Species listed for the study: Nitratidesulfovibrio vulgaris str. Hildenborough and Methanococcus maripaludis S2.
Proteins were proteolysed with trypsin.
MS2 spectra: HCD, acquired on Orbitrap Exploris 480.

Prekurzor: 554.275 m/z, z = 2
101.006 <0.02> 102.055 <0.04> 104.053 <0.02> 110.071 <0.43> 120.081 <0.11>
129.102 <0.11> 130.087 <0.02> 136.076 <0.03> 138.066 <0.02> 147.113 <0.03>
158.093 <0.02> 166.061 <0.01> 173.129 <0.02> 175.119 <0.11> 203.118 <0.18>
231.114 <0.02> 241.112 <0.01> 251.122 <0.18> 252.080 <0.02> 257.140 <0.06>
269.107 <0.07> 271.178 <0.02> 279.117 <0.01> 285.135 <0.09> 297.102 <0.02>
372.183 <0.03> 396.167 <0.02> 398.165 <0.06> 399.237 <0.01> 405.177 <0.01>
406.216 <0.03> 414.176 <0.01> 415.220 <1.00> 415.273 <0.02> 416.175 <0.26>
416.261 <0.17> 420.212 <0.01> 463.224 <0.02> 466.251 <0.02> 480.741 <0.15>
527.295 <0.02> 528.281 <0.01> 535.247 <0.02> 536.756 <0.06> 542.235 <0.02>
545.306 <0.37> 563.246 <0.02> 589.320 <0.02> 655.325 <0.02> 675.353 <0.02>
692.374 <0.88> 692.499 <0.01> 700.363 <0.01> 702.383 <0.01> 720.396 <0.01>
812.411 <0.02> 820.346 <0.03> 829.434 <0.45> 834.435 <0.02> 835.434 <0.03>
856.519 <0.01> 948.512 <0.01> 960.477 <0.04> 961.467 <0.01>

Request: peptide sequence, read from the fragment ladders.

The neutral mass is 1106.535 Da for the 2+ precursor at m/z 554.275.

y series from the C-terminal end, starting value H2O + H+ (19.018):
y1 175.119: +156.101 = R
y? 416.261: +241.142 = perhaps L/I + Q (order unknown)
y? 545.306: +129.045 = E
y? 692.374: +147.068 = F
y? 829.434: +137.060 = H
y? 960.477: +131.043 = M
Difference between MH+ and the last y ion: 147.07 = F

b ions: N-terminus first, starting mass one proton (1.007):
b2 279.117: +278.110 = perhaps D + Y, or F + M (order unknown)
b3 416.175: +137.058 = H
b4 563.246: +147.071 = F
b? 820.346: +257.100 = perhaps A + W, or E + Q (order unknown)
Interval from the last b ion to the full peptide (MH+ less H2O): 269.19 = perhaps L/I + R (order unknown)

Between the cleavages of b 820.346 and y 416.261, by the precursor mass: 128.06 = perhaps Q, or A + G (order unknown)
Between the cleavages of b 820.346 and y 175.119, by the precursor mass: 113.08 = L/I

From these steps alone: FMHFE{128.06}LR. L stands for leucine or isoleucine, which have the same mass.

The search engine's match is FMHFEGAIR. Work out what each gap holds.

The gap of 128.06 is GA, calculated 128.059.
The peptide's calculated mass is 1106.533 Da.

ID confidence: firm, 99%
What each peak is: imm(E) 102.055, imm(M) 104.053, imm(H) 110.071, imm(F) 120.081, y1-NH3 158.093, y1 175.119, MH-CO internal 241.112, a2 251.122, HF-CO internal 257.140, MH internal 269.107, y2-NH3 271.178, b2 279.117, HF internal 285.135, HFE-H2O internal 396.167, b3-H2O 398.165, y4-NH3 399.237, FEGA internal 405.177, y7-H2O^2+ 406.216, HFE internal 414.176, y7^2+ 415.220, b3 416.175, y4 416.261, y8^2+ 480.741, y5-H2O 527.295, y5-NH3 528.281, a4 535.247, y5 545.306, b4 563.246, y6-NH3 675.353, y6 692.374, y7-NH3 812.411, b7 820.346, y7 829.434, y8 960.477